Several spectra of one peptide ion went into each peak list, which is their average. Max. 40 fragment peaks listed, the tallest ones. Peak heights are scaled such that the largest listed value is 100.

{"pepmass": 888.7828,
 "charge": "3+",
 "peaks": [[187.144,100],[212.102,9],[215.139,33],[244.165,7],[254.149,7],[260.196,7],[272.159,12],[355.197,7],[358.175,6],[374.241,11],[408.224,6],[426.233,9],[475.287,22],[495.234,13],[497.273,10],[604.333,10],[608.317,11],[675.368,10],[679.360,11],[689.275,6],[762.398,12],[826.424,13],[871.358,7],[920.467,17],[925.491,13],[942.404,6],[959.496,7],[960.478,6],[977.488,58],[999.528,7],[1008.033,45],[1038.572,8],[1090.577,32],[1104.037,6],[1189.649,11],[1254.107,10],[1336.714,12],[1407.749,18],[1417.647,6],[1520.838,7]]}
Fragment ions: 187.144 -> a2, 215.139 -> b2, 244.165 -> a3, 254.149 -> b3-H2O, 260.196 -> y2, 272.159 -> b3, 355.197 -> b4-H2O, 358.175 -> internal PPY, 374.241 -> y3, 426.233 -> b5-H2O, 475.287 -> y4, 495.234 -> internal PPYH, 497.273 -> b6-H2O, 604.333 -> y5, 608.317 -> internal PPYHI, 675.368 -> y6, 679.360 -> internal PPYHIA, 762.398 -> y7, 920.467 -> y9, 959.496 -> y18 2+, 977.488 -> y10, 999.528 -> y19-NH3 2+, 1008.033 -> y19 2+, 1090.577 -> y11, 1189.649 -> y12, 1336.714 -> y13, 1407.749 -> y14, 1520.838 -> y15
Candidate: TLGTAAC(+31.99)PPYHIAFVIGGTSAETNLK (0.99)
Mods: dioxidation on C7
Molecular formula: C118H186N30O38S
Monoisotopic mass: 2663.3265 Da
Cleavages seen: 17 of 25

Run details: The sample derives from Escherichia coli. The method of fragmentation was HCD.